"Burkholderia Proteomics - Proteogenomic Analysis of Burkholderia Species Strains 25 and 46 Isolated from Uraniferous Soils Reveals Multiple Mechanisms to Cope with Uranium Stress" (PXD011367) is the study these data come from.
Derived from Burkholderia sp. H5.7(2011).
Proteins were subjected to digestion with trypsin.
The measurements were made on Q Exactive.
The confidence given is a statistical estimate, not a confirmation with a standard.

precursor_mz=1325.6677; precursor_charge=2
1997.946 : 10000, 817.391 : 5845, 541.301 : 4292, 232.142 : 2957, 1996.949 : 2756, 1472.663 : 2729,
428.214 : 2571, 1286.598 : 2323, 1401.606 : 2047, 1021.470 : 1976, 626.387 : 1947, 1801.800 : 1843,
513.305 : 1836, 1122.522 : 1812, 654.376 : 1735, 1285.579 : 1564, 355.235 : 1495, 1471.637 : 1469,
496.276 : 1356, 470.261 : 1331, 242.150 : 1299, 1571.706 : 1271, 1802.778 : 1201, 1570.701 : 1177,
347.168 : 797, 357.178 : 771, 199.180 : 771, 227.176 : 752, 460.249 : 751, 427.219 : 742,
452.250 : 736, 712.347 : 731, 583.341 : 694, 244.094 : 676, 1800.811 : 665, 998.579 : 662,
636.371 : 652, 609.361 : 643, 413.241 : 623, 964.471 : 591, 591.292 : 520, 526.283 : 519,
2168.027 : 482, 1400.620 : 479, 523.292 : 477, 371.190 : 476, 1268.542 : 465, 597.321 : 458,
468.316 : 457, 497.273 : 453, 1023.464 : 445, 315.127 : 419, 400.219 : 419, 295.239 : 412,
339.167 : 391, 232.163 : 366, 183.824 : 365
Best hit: LLADAGLPVTEVADYTGFPEMLDGR
Match probability: 98%
Modifications: none
Formula: C118H184N28O39S
Calculated monoisotopic mass: 2649.2996 Da
Error: +8.0 ppm
Intensity explained: 55%
Backbone bonds with an ion: 17 of 24
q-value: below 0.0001
Precursor neutral mass: 2649.321 Da
Order not fixed by the main ion series: A3-D4, A5-G6, P8-V9, T10-E11, P19-E20, G24-R25
Peak assignments:
  232.14 y(2)
  347.17 y(3)
  460.25 y(4)
  591.29 y(5)
  817.39 y(7)
  964.47 y(8)
  1021.47 y(9)
  1122.52 y(10)
  1285.58 y(11)
  1400.62 y(12)
  1471.64 y(13)
  1570.70 y(14)
  1800.81 y(16)
  1996.95 y(18)
  227.18 b(2)
  413.24 b(4)
  541.30 b(6)
  654.38 b(7)
  1268.54 y(11)-NH3
  523.29 b(6)-H2O
  636.37 b(7)-H2O
  199.18 a(2)
  513.31 a(6)
  626.39 a(7)
  242.15 int. AGL
  244.09 int. DAG
  357.18 int. DAGL
  371.19 int. LADA
  427.22 int. PVTE
  597.32 int. PVTEVA
  1571.71 y(14) 13C